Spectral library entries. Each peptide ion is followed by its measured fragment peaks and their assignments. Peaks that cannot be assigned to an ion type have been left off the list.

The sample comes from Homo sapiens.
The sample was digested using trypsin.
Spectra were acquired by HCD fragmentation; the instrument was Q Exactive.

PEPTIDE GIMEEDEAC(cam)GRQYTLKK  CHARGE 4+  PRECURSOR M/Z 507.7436
143.118	999	a2
147.113	232	y1
171.113	200	b2
497.296	196	y8^2
577.311	270	y9^2
612.829	306	y10^2
668.348	146	y11-H2O^2
734.863	225	y12^2
735.366	230	y12^2 M+1
799.386	403	y13^2
863.906	233	y14^2
Match confidence: almost certain, 99%

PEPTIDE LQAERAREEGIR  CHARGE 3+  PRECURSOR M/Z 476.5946
158.093	112	y1-NH3
175.119	507	y1
242.149	184	b2
345.224	113	y3
413.239	115	b7^2
470.922	137	precursor-NH3^3
549.786	132	y9-NH3^2
570.791	176	b10^2
585.304	999	y5-H2O
593.817	201	y10^2
627.335	163	b11^2
627.833	187	b11^2 M+1
649.333	532	y11-NH3^2
657.845	133	y11^2
Match confidence: almost certain, 99%

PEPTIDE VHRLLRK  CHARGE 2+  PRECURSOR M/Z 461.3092
72.081	173	immonium V
84.081	153	immonium K-NH3
110.071	96	immonium H
129.102	192	y1-H2O
147.113	72	y1
237.134	283	b2
379.743	75	b6-NH3^2
388.256	280	b6^2
403.261	368	y6-NH3^2
411.774	63	y6^2
452.303	171	precursor-H2O^2
452.795	999	precursor-NH3^2
529.380	126	y4
619.403	115	b5
668.455	200	y5-NH3
Match confidence: almost certain, 99%